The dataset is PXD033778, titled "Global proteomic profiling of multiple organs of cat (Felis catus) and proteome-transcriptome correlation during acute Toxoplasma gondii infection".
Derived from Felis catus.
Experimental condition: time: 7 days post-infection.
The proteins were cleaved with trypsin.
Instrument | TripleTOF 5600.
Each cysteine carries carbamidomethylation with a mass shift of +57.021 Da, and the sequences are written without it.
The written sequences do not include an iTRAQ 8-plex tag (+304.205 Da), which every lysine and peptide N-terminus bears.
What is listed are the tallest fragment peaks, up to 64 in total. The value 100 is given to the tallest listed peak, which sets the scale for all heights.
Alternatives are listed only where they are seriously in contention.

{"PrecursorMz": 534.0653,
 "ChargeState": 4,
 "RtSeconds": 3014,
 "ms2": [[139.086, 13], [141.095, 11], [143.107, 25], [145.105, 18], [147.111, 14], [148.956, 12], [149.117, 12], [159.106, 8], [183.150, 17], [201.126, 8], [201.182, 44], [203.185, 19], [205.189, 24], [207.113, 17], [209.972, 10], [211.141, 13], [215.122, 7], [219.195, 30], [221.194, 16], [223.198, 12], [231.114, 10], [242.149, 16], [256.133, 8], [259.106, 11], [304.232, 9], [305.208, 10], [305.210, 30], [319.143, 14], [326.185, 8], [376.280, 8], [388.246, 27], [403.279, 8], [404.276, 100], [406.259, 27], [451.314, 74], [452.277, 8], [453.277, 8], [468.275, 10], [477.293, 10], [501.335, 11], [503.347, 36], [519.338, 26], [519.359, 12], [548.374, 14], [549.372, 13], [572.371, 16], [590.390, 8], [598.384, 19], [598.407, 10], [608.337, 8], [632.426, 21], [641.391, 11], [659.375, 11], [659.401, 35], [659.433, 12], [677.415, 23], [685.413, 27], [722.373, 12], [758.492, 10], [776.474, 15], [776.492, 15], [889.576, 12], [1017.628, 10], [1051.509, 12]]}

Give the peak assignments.
b_1 = 404.28, y_1 = 451.31, b_2 = 503.35, b_4-H2O = 659.40, intact tag = 305.21, y_3 = 685.41, b_4 = 677.42, y_2 = 598.38, b_3-H2O = 572.37, b_5 = 776.47, b_6 = 889.58, b_7 = 1017.63, a_1 = 376.28, b_3 = 590.39

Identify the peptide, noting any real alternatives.
VVSSVLQFGNISFK
Estimated probability: 0.99
Could also be: none found

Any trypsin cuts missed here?
There are none.